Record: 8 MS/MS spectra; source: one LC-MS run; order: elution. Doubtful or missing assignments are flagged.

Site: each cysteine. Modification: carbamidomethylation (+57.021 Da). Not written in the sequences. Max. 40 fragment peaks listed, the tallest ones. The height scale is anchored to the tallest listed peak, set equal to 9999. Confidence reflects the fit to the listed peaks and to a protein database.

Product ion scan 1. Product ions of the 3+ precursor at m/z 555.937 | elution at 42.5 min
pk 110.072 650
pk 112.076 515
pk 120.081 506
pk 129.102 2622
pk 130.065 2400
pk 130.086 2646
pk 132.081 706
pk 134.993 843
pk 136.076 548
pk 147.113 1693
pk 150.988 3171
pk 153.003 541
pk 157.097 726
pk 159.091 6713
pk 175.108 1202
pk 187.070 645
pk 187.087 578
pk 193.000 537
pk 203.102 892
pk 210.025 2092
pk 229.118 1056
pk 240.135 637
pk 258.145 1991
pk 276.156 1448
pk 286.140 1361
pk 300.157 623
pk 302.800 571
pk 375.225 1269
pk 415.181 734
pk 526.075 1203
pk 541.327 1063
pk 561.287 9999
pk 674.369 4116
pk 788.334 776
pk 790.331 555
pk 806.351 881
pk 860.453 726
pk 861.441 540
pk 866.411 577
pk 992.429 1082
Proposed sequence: unknown
Neutral mass: 1664.789 Da

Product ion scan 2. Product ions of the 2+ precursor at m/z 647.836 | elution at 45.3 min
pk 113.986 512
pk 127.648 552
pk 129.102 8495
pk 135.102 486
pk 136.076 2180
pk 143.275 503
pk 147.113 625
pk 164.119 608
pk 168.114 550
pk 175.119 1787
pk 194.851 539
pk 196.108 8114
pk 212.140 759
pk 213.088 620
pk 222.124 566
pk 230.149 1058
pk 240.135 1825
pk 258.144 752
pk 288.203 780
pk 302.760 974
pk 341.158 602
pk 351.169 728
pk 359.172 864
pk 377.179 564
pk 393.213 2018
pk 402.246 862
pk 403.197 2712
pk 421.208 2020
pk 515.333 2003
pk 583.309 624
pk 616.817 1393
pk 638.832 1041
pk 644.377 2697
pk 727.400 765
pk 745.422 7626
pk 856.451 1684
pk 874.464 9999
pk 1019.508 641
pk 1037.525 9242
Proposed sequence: not identified
Neutral mass: 1293.657 Da

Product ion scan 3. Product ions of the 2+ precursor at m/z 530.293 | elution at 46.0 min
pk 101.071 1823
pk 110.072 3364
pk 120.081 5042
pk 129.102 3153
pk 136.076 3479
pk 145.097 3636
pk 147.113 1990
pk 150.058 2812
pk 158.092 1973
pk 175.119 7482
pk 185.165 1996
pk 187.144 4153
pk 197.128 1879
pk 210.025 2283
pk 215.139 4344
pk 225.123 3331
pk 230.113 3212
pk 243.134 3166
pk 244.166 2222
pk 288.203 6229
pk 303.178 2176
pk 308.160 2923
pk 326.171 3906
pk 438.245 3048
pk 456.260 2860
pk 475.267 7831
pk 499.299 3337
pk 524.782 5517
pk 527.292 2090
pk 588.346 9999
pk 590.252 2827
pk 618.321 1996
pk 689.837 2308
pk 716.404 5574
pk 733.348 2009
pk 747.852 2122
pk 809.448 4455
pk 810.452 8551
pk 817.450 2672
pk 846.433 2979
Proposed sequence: not identified
Neutral mass: 1058.571 Da

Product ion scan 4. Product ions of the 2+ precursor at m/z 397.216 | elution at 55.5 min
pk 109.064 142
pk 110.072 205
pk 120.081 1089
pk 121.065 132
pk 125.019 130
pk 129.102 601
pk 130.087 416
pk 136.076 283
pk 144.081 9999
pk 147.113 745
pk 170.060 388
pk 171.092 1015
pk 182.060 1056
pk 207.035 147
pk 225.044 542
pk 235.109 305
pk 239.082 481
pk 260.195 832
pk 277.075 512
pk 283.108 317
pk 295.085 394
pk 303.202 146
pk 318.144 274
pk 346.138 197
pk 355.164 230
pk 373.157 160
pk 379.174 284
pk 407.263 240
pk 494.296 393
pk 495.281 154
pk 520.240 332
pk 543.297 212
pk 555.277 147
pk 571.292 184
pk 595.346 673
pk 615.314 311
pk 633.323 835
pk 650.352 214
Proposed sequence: unassigned
Neutral mass: 792.417 Da

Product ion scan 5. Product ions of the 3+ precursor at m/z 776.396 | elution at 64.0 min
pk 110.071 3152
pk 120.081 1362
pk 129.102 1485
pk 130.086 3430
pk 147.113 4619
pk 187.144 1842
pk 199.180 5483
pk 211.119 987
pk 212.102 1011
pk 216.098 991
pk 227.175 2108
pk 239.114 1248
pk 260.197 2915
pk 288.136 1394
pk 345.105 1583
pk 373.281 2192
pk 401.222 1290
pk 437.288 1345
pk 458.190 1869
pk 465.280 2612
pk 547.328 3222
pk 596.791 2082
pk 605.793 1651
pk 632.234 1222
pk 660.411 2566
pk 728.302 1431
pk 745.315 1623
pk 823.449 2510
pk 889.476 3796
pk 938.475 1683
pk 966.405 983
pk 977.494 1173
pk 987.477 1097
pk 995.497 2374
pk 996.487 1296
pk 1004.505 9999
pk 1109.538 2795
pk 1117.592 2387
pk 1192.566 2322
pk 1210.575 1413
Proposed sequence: KPCAAEPALGAGSLTAEPTDSRK (60%)
Neutral mass: 2326.166 Da
Ions assigned:
129.102  y1-H2O
130.086  y1-NH3
147.113  y1
216.098  int. AGS
596.791  b13-H2O++
605.793  b13++
938.475  b9
977.494  b10-H2O
987.477  y9-NH3
995.497  b10
1004.505  y9
1117.592  y10
1192.566  b13-H2O
1210.575  b13

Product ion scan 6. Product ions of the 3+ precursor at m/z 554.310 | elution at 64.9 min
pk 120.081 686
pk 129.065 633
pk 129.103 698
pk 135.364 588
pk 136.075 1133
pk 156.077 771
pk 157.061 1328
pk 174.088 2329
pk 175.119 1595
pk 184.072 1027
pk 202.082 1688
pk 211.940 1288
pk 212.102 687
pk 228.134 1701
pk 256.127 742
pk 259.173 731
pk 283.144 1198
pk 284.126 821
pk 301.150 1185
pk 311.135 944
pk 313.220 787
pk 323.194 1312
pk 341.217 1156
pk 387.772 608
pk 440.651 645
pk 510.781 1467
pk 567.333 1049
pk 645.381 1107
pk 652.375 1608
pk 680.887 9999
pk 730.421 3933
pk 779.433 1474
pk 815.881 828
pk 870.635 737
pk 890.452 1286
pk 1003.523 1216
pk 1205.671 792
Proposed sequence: not identified
Neutral mass: 1659.908 Da

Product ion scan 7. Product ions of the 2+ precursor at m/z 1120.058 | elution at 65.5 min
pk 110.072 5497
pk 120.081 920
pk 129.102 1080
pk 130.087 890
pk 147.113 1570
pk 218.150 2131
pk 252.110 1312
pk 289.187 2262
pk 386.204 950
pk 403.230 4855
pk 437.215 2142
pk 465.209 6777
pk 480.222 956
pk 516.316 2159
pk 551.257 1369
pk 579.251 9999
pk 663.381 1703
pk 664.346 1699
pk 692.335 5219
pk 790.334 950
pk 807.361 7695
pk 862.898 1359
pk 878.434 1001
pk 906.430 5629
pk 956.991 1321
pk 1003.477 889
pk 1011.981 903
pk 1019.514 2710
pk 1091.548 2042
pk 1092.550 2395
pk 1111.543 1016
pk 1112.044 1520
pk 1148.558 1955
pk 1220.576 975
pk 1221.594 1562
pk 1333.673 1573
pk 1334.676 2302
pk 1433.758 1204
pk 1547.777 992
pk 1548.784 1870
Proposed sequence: no reliable match
Neutral mass: 2238.101 Da

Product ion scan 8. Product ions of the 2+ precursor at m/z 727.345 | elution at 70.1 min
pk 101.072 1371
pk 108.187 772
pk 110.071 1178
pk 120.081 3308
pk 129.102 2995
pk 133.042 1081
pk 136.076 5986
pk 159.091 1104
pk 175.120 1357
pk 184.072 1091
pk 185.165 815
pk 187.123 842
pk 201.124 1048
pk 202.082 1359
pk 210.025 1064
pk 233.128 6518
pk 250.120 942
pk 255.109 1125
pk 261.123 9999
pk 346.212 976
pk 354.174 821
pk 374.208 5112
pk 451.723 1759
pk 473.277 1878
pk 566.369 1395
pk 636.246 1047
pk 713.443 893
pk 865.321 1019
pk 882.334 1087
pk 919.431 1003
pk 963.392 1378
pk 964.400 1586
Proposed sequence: unknown
Neutral mass: 1452.675 Da

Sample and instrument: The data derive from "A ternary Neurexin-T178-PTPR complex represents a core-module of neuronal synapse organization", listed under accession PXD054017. The study covers Mus musculus and Rattus norvegicus. Brain or neuron membrane fractions solubilized in CL-91, affinity-purified, run briefly on SDS-PAGE, lanes cut in two sections, in-gel trypsin digest; nanoLC C18, acetic acid/acetonitrile gradient, Orbitrap Elite (CID top10) or Q Exactive HF-X (HCD top25), positive mode. The protein sample was treated with trypsin for digestion.